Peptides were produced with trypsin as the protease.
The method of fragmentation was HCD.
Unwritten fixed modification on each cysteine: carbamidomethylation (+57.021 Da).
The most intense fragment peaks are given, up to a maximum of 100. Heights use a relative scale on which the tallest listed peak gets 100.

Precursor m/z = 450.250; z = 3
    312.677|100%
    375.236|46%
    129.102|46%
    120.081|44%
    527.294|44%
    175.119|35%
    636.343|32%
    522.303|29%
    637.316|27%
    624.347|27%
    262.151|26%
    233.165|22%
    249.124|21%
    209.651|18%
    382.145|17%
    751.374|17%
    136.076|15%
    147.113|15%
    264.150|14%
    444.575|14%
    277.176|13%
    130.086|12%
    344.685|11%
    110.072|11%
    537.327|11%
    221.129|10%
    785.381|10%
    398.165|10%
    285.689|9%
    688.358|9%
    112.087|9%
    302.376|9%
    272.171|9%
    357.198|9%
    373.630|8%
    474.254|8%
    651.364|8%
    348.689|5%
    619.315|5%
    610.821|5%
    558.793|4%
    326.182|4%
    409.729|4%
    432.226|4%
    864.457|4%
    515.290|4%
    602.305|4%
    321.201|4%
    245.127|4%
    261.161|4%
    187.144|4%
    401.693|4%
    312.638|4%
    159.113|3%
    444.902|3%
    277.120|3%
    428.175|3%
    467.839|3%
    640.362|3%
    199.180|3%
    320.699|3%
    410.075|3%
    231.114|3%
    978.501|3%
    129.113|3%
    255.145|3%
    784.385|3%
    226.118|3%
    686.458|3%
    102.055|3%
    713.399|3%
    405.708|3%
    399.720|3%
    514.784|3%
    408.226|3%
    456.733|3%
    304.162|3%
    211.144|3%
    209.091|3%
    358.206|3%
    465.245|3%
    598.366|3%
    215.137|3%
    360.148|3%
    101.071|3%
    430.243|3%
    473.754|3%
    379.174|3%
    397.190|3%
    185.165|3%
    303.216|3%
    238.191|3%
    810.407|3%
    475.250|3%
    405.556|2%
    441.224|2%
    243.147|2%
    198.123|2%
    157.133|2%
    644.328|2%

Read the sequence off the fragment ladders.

The 3+ precursor at m/z 450.250 corresponds to a neutral mass of 1347.728 Da.

y ions in order from the C-terminus, measured from water plus a proton (19.018):
y1 175.119: +156.101 = R
y2 262.151: +87.032 = S
y3 375.236: +113.085 = L/I
y4 522.303: +147.067 = F
y5 636.343: +114.040 = N
y6 751.374: +115.031 = D
y7 864.457: +113.083 = L/I
y8 978.501: +114.044 = N
Interval from the last y ion to the full peptide (MH+): 370.23 = an unread stretch

Start at 1.007 (a proton) and follow the b series from the N-terminus:
b2 243.147: +242.140 = possibly E + L/I, or K + N (order not shown)
b? 598.366: +355.219 = an unread stretch
b? 713.399: +115.033 = D

From b 243.147, y 978.501 and the neutral mass: 128.09 = K

So far the sequence reads [242.140 Da]KNLDNFLSR, with masses in place of the unread parts. Any L could be I.

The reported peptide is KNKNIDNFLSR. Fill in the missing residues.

KN accounts for the 242.140 gap (calc. 242.138).
The whole peptide comes to 1347.726 Da, against 1347.728 measured.

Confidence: high, 99%
Ion assignments: 112.087 immonium R-17, 120.081 immonium F, 129.113 immonium R, 175.119 y1, 226.118 b2-17, 243.147 b2, 245.127 y2-17, 262.151 y2, 348.689 b6-17^2+, 357.198 b6^2+, 358.206 y3-17, 375.236 y3, 405.708 b7-17^2+, 444.575 precursor-17^3+, 522.303 y4, 598.366 b5, 602.305 y10-17^2+, 610.821 y10^2+, 619.315 y5-17, 636.343 y5, 713.399 b6, 751.374 y6, 810.407 b7-17, 864.457 y7, 978.501 y8